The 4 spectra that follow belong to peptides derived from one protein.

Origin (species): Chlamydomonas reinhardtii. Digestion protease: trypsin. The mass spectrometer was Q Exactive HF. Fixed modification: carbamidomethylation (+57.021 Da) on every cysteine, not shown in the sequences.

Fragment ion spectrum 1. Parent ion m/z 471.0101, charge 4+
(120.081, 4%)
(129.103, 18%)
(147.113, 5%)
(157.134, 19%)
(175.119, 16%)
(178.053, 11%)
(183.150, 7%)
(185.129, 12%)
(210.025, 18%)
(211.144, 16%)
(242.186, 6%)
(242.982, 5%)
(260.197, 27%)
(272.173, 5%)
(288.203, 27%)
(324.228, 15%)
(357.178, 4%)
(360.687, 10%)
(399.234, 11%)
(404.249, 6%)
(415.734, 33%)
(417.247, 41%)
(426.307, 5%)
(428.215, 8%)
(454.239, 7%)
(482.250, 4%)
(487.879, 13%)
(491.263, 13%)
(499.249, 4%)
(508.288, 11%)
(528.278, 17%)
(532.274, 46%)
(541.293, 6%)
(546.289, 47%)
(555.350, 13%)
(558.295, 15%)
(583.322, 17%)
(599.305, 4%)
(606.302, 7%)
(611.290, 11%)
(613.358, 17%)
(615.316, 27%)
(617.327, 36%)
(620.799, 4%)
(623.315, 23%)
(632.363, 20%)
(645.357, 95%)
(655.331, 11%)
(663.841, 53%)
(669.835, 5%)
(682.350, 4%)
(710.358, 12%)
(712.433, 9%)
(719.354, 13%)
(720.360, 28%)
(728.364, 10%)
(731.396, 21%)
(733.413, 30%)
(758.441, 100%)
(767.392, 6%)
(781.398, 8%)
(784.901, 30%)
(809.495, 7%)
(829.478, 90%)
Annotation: 175.12 is y1 +R; 288.20 is y2 +L; 417.25 is y3 +E; 546.29 is y4 +E; 617.33 is y5 +A; 558.30 is y9^2; 615.32 is y10^2 +N; 663.84 is y11^2 +P; 728.36 is y12^2 +E; 784.90 is y13^2 +L; 185.13 is b2 +AI; 426.31 is b4 +KL; 555.35 is b5 +E; 583.32 is b10^2; 399.23 is y3-H2O; 528.28 is y4-H2O; 655.33 is y11-NH3^2; 719.35 is y12-H2O^2; 157.13 is a2; 482.25 is int(PNNR); 611.29 is int(PNNRE); 710.36 is int(PNNREV)
Call: AIKLEPNNREVAEELR (high)
Likely co-fragmented peptide: LAILDQAAK (2+, m/z 471.79): 147.11 is y1; 532.27 is y5; 645.36 is y6; 758.44 is y7; 829.48 is y8

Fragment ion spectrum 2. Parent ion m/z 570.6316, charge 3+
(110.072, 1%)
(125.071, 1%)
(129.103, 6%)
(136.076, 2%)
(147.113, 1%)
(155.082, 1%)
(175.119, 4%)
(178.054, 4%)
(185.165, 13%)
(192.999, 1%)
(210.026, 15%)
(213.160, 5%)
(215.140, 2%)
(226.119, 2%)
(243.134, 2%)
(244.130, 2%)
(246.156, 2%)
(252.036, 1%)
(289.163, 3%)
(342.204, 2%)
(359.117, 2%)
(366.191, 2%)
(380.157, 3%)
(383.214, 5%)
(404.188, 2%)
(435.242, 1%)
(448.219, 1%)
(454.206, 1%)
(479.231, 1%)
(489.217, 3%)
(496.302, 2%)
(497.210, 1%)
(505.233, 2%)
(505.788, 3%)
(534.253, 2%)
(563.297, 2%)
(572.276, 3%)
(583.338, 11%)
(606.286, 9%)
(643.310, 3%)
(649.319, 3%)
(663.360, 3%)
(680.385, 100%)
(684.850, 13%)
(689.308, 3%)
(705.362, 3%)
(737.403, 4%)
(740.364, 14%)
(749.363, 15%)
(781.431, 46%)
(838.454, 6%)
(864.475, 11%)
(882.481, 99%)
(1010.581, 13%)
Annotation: 175.12 is y1 +R; 246.16 is y2 +A; 383.21 is y3 +H; 496.30 is y4 +L; 583.34 is y5 +S; 680.39 is y6 +P; 781.43 is y7 +T; 882.48 is y8 +T; 1010.58 is y9 +K; 505.79 is y9^2; 563.30 is y10^2 +D; 649.32 is y12^2 +GD; 684.85 is y13^2 +A; 749.36 is y14^2 +E; 213.16 is b2 +VL; 342.20 is b3 +E; 366.19 is y3-NH3; 663.36 is y6-NH3; 864.48 is y8-H2O; 740.36 is y14-H2O^2; 185.17 is a2; 215.14 is int(LE-CO); 243.13 is int(LE); 244.13 is int(DK); 359.12 is int(AGDD); 110.07 is immonium H
Call: VLEAGDDKTTPSLHAR (high)

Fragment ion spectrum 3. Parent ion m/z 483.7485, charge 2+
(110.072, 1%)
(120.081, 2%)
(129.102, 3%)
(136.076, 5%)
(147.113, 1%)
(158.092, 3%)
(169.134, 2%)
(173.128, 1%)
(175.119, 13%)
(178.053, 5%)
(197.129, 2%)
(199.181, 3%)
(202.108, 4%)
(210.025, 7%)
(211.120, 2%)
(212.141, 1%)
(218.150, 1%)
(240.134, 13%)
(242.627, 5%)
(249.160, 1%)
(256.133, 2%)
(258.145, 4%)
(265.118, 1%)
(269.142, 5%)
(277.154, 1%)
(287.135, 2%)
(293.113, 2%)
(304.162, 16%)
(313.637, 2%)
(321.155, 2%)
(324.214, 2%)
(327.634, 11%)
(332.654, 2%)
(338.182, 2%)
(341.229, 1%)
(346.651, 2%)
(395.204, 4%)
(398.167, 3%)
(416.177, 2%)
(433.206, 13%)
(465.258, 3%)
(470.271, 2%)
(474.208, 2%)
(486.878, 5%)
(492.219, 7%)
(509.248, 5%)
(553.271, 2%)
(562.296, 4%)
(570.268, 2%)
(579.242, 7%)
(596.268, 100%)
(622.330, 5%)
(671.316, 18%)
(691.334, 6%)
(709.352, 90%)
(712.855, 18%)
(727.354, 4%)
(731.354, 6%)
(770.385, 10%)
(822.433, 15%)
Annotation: 175.12 is y1 +R; 304.16 is y2 +E; 433.21 is y3 +E; 596.27 is y4 +Y; 709.35 is y5 +L; 822.43 is y6 +L; 258.15 is b3 +GSL; 158.09 is y1-NH3; 287.14 is y2-NH3; 416.18 is y3-NH3; 579.24 is y4-NH3; 691.33 is y5-H2O; 240.13 is b3-H2O; 249.16 is int(LY-CO); 265.12 is int(YE-CO); 277.15 is int(LY); 293.11 is int(YE); 136.08 is immonium Y
Call: GSLLYEER (high)

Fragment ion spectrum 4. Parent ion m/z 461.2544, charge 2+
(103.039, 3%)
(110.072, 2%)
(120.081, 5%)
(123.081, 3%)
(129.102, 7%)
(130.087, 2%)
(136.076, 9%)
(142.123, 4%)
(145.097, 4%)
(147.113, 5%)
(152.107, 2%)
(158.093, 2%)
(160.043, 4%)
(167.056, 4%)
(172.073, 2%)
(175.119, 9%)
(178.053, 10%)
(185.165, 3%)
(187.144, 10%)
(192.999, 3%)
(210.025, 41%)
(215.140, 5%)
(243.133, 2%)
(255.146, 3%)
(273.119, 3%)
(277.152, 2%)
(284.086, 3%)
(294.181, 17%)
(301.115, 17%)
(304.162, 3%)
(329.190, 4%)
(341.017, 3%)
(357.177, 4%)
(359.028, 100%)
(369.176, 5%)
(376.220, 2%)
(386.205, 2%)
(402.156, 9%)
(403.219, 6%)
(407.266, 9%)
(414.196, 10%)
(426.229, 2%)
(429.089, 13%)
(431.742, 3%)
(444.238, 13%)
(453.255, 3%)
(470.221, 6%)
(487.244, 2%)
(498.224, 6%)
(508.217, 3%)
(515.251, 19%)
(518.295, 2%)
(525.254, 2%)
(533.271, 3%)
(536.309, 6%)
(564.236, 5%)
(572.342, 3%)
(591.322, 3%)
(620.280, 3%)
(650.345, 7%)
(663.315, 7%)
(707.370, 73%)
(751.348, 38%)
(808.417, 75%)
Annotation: 147.11 is y1 +K; 294.18 is y2 +F; 407.27 is y3 +L; 536.31 is y4 +E; 650.35 is y5 +N; 707.37 is y6 +G; 808.42 is y7 +T; 215.14 is b2 +LT; 386.21 is b4 +GN; 515.25 is b5 +E; 129.10 is y1-H2O; 130.09 is y1-NH3; 277.15 is y2-NH3; 518.30 is y4-H2O; 369.18 is b4-NH3; 498.22 is b5-NH3; 187.14 is a2; 273.12 is int(TGN); 301.12 is int(GNE); 357.18 is int(NEL); 414.20 is int(GNEL); 120.08 is immonium F
Call: LTGNELFK (high)

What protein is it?
peptidylprolyl isomerase (CHLRE_02g092250v5, A0A2K3E1B6).

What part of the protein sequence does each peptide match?
VLEAGDDKTTPSLHAR (74-89), GSLLYEER (196-203), LTGNELFK (212-219), AIKLEPNNREVAEELR (318-333).

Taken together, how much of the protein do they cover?
Covered: 48 of 499 residues = 10%.